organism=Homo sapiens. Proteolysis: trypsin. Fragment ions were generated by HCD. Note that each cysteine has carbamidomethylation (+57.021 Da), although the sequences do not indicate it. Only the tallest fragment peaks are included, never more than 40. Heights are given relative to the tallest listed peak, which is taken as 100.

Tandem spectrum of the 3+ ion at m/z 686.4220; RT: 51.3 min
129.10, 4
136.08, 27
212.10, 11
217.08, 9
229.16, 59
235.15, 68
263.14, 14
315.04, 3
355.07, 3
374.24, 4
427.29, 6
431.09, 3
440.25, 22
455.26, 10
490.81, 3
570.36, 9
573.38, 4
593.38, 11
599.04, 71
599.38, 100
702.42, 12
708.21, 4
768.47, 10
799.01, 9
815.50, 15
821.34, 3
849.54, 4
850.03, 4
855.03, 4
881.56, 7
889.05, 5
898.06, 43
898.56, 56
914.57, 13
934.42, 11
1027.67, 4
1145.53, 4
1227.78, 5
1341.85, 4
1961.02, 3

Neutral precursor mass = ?
The value is 2056.244 Da, the product of (m/z − 1.00728) and 3.

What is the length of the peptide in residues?
The peptide is 19 residues long.

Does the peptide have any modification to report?
No reportable modification.

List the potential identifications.
YVPTAGKLTVIVLEAKNLK
Match confidence: 0.98

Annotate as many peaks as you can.
y1-H2O	129.10
imm(Y)	136.08
a2	235.15
b2	263.14
y3	374.24
int(PTAGK)	455.26
y5	573.38
y17(3+)	599.04
y17(3+)+i	599.38
y6	702.42
y15(2+)	799.01
y7	815.50
y16(2+)	849.54
y17-H2O(2+)	889.05
y17(2+)	898.06
y17(2+)+i	898.56
y8	914.57
y9	1027.67
y11	1227.78